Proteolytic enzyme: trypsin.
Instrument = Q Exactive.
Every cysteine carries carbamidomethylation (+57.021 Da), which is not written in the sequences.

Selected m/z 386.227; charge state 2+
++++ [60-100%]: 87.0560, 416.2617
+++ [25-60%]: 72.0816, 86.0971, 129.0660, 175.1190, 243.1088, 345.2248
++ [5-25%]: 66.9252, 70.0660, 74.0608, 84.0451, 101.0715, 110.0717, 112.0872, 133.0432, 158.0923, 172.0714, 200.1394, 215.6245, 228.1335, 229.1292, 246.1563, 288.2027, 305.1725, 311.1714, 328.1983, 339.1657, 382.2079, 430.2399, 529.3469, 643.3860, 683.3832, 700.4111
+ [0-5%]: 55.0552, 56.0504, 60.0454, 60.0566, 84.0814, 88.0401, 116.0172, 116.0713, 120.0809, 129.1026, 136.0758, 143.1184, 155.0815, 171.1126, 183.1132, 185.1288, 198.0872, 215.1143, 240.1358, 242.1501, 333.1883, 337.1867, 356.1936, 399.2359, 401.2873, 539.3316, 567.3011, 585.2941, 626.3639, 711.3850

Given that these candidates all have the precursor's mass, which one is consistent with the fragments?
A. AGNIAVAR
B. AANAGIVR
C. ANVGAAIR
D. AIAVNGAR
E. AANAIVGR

A
b and y ions matched in the spectrum: 10 for A, 2 for B, 3 for C, 4 for D and 2 for E.

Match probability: 99%
Labelled peaks: 72.0816 [V immonium], 86.0971 [L/I immonium], 87.0560 [N immonium], 101.0715 [a2], 112.0872 [R-17 immonium], 129.0660 [b2], 143.1184 [internal-AV-28], 158.0923 [y1-17], 171.1126 [internal-AV], 172.0714 [internal-GN], 175.1190 [y1], 185.1288 [internal-IA], 200.1394 [internal-NI-28], 215.1143 [a3], 228.1335 [internal-NI], 229.1292 [y2-17], 242.1501 [internal-AVA], 243.1088 [b3], 246.1563 [y2], 328.1983 [y3-17], 339.1657 [b4-17], 345.2248 [y3], 356.1936 [b4], 399.2359 [y4-17], 416.2617 [y4], 529.3469 [y5], 626.3639 [y6-17], 643.3860 [y6], 683.3832 [y7-17], 700.4111 [y7]